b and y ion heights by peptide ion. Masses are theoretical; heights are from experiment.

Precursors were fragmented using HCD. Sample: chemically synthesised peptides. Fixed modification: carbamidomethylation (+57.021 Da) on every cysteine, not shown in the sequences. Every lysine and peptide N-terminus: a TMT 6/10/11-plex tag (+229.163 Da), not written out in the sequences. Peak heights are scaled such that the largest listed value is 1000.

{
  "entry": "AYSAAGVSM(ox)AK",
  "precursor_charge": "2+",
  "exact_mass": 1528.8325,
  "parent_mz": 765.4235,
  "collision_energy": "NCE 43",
  "mz": [301.207, 376.276, 447.313, 464.271, 551.303, 594.348, 622.340, 693.377, 750.398, 849.467, 908.507, 936.499],
  "abundance": [1000, 490, 400, 610, 570, 250, 580, 480, 760, 350, 110, 270],
  "annotation": ["b1", "y1", "y2", "b2", "b3", "y3", "b4", "b5", "b6", "b7", "y7", "b8"]
}

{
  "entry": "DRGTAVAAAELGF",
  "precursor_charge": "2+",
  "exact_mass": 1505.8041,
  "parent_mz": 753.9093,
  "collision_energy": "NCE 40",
  "mz": [166.086, 223.108, 336.192, 345.197, 415.240, 450.759, 486.277, 501.298, 521.796, 586.317, 642.859, 659.367, 671.370, 730.405, 829.473, 900.510, 971.547, 1042.584, 1171.627],
  "abundance": [270, 220, 20, 70, 230, 650, 1000, 40, 610, 460, 20, 20, 20, 60, 90, 150, 150, 90, 150],
  "annotation": ["y1", "y2", "y3", "b1", "b6(2+)", "b7(2+)", "b8(2+)", "b2", "b9(2+)", "b10(2+)", "b11(2+)", "b4", "b12(2+)", "b5", "b6", "b7", "b8", "b9", "b10"]
}

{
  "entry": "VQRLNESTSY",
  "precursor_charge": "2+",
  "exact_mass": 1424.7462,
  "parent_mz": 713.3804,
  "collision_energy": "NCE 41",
  "mz": [182.081, 269.113, 329.239, 420.766, 457.297, 485.288, 528.804, 579.327, 613.398, 622.843, 726.482, 840.525, 969.568, 1097.522],
  "abundance": [1000, 750, 979, 292, 812, 604, 312, 333, 146, 167, 167, 208, 208, 250],
  "annotation": ["y1", "y2", "b1", "b5(2+)", "b2", "b6(2+)", "b7(2+)", "b8(2+)", "b3", "b9(2+)", "b4", "b5", "b6", "y9"]
}

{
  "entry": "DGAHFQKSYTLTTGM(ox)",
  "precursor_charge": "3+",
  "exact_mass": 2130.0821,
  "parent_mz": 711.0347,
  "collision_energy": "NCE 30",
  "mz": [166.053, 223.075, 305.661, 324.122, 345.197, 379.195, 402.219, 425.170, 443.224, 473.256, 538.254, 610.315, 621.853, 665.369, 746.901, 757.383, 797.425, 853.967, 885.442, 904.491, 955.015, 983.525],
  "abundance": [1000, 917, 375, 375, 292, 125, 42, 167, 167, 333, 42, 438, 375, 271, 500, 104, 667, 542, 62, 292, 125, 146],
  "annotation": ["y1", "y2", "b4(2+)", "y3", "b1", "b5(2+)", "b2", "y4", "b6(2+)", "b3", "y5", "b4", "b7(2+)", "b8(2+)", "b9(2+)", "b5", "b10(2+)", "b11(2+)", "b6", "b12(2+)", "b13(2+)", "b14(2+)"]
}

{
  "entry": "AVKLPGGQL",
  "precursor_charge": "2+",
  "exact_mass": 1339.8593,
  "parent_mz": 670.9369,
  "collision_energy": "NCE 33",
  "mz": [260.160, 301.207, 400.276, 435.812, 471.256, 484.339, 512.850, 541.360, 584.340, 605.390, 757.534, 870.618, 941.598, 1024.692, 1040.667, 1081.713],
  "abundance": [30, 250, 210, 870, 500, 50, 250, 310, 130, 1000, 210, 260, 120, 10, 110, 30],
  "annotation": ["y2", "b1", "b2", "b4(2+)", "y5", "b5(2+)", "b6(2+)", "b7(2+)", "y6", "b8(2+)", "b3", "b4", "y7", "b6", "y8", "b7"]
}

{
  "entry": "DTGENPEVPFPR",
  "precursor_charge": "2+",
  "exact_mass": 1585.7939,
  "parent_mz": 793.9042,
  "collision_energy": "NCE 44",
  "mz": [175.119, 272.172, 345.197, 419.240, 446.245, 503.266, 516.293, 615.361, 632.309, 746.352, 841.457, 843.405, 955.500, 972.447, 1071.516, 1141.564, 1242.611],
  "abundance": [451, 423, 662, 56, 183, 239, 437, 366, 479, 1000, 141, 99, 70, 282, 42, 28, 113],
  "annotation": ["y1", "y2", "b1", "y3", "b2", "b3", "y4", "y5", "b4", "b5", "y7", "b6", "y8", "b7", "b8", "y10", "y11"]
}

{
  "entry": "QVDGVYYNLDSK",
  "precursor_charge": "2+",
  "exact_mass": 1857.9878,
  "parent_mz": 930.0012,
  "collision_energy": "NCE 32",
  "mz": [358.229, 376.276, 457.297, 463.308, 572.324, 578.335, 629.346, 691.419, 728.414, 805.462, 891.477, 968.525, 1054.541, 1131.588, 1168.584, 1230.657, 1281.668, 1287.678, 1396.695, 1402.705, 1483.727, 1501.774],
  "abundance": [530, 170, 240, 1000, 890, 190, 210, 120, 380, 180, 250, 190, 110, 290, 110, 40, 50, 400, 270, 150, 30, 130],
  "annotation": ["b1", "y1", "b2", "y2", "b3", "y3", "b4", "y4", "b5", "y5", "b6", "y6", "b7", "y7", "b8", "y8", "b9", "y9", "b10", "y10", "b11", "y11"]
}

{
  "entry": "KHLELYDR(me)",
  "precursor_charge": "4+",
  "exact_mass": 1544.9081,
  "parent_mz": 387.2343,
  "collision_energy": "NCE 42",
  "mz": [189.135, 242.167, 294.218, 304.162, 362.747, 419.289, 467.225, 483.810, 580.309, 587.428, 709.352, 724.487],
  "abundance": [610, 30, 610, 220, 1000, 130, 300, 80, 150, 180, 50, 20],
  "annotation": ["y1", "b2(3+)", "b1(2+)", "y2", "b2(2+)", "b3(2+)", "y3", "b4(2+)", "y4", "b1", "y5", "b2"]
}

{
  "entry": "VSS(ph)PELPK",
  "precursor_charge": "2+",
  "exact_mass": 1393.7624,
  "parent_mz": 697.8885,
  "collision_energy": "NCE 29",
  "mz": [329.239, 376.276, 416.271, 473.328, 583.269, 586.413, 715.455, 809.364, 812.508, 922.448, 979.506, 1066.538],
  "abundance": [370, 70, 150, 930, 100, 220, 20, 80, 1000, 150, 20, 30],
  "annotation": ["b1", "y1", "b2", "y2", "b3", "y3", "y4", "b5", "y5", "b6", "y6", "y7"]
}

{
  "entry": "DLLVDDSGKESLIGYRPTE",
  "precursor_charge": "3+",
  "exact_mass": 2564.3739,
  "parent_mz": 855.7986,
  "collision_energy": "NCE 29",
  "mz": [249.108, 345.197, 346.161, 458.281, 502.262, 571.365, 665.325, 670.434, 701.403, 722.347, 761.427, 765.924, 785.461, 789.938, 809.440, 833.454, 835.431, 865.982, 890.968, 900.488, 922.524, 948.481, 951.035, 998.015, 1032.567, 1035.547, 1054.557, 1111.099, 1164.589],
  "abundance": [38, 438, 250, 288, 50, 288, 25, 125, 100, 175, 38, 200, 400, 50, 125, 1000, 125, 250, 438, 513, 137, 112, 75, 88, 75, 100, 75, 112, 50],
  "annotation": ["y2", "b1", "y3", "b2", "y4", "b3", "y5", "b4", "b9(2+)", "y6", "y11(2+)", "b10(2+)", "b5", "y12(2+)", "b11(2+)", "y13(2+)", "y7", "b12(2+)", "y14(2+)", "b6", "b13(2+)", "y15(2+)", "b14(2+)", "y16(2+)", "b15(2+)", "y9", "y17(2+)", "y18(2+)", "y10"]
}

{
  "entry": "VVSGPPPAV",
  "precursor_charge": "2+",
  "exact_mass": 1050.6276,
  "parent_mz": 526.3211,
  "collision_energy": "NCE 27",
  "mz": [118.086, 286.176, 329.239, 383.229, 428.307, 480.282, 515.339, 572.361, 669.413, 766.466, 934.556],
  "abundance": [10, 60, 20, 320, 40, 110, 30, 1000, 220, 20, 60],
  "annotation": ["y1", "y3", "b1", "y4", "b2", "y5", "b3", "b4", "b5", "b6", "b8"]
}

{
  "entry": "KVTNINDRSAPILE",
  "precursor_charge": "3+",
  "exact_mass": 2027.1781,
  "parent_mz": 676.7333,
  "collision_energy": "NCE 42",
  "mz": [148.060, 261.145, 294.218, 343.752, 394.276, 451.297, 471.281, 507.839, 542.318, 564.861, 587.428, 622.374, 700.425, 743.941, 779.459, 785.452, 827.986, 884.528, 901.587, 1014.521, 1127.605, 1241.648, 1243.741, 1342.696, 1441.765],
  "abundance": [900, 660, 790, 340, 520, 960, 210, 590, 80, 480, 500, 1000, 350, 300, 370, 470, 270, 60, 190, 130, 90, 70, 170, 110, 70],
  "annotation": ["y1", "y2", "b1(2+)", "b2(2+)", "b3(2+)", "b4(2+)", "y4", "b5(2+)", "y5", "b6(2+)", "b1", "b7(2+)", "b8(2+)", "b9(2+)", "b10(2+)", "y7", "b11(2+)", "b12(2+)", "b4", "y9", "y10", "y11", "b7", "y12", "y13"]
}